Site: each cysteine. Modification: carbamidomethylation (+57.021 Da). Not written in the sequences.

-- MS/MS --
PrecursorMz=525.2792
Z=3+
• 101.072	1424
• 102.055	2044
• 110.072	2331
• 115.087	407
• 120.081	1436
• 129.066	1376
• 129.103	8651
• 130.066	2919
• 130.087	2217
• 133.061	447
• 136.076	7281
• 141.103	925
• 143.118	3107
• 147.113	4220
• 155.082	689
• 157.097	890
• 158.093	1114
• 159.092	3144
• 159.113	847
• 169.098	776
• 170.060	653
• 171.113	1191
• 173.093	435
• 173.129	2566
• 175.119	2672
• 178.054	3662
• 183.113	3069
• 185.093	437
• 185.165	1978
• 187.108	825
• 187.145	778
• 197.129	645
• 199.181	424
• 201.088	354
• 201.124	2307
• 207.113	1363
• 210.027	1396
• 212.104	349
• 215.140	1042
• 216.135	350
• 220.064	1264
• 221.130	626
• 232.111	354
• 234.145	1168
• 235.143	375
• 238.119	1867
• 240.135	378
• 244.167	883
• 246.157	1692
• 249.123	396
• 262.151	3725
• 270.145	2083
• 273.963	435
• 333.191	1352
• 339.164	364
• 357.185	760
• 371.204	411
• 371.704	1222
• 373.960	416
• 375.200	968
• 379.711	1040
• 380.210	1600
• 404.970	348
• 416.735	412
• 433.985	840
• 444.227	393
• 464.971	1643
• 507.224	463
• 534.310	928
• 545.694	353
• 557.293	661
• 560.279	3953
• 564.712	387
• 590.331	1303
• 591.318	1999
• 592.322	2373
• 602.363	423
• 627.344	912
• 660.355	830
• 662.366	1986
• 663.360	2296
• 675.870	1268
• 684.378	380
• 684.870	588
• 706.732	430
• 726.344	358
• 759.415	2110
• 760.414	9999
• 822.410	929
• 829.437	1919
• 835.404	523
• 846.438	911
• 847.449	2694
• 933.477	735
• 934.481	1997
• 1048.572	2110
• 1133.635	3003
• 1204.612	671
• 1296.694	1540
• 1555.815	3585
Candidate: QQLKEDLEKEWK - 90%
Formula: C70H112N18O23; Monoisotopic mass: 1572.8148 Da; Backbone bonds with an ion: 6 of 11; From protein: Retrotransposon hot spot (RHS) protein, putative retrotransposon hot spot protein 4 (RHS4), putative (TB927.1.120, Q8IFI8); Protein positions: 475-486; Protein's organism: Trypanosoma brucei; Precursor neutral mass: 1572.816 Da
Ion assignments: y1-H2O = 129.103, y1 = 147.113, imm(W) = 159.092, y1-NH3 = 130.087, imm(E) = 102.055, a1 = 101.072, y2 = 333.191, y4 = 590.331, b5 = 627.344, y9 = 1204.612, y6^2+ = 416.735, y3-H2O = 444.227

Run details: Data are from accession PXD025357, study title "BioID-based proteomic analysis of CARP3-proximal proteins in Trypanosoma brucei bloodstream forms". Source organism: Trypanosoma brucei. Experimental condition: material: cells; time: bloodstream form. The digesting enzyme was trypsin. Analysis was carried out on Q Exactive. The peak lists were processed by MaxQuant, which moves fragments of known charge to their 1+ m/z.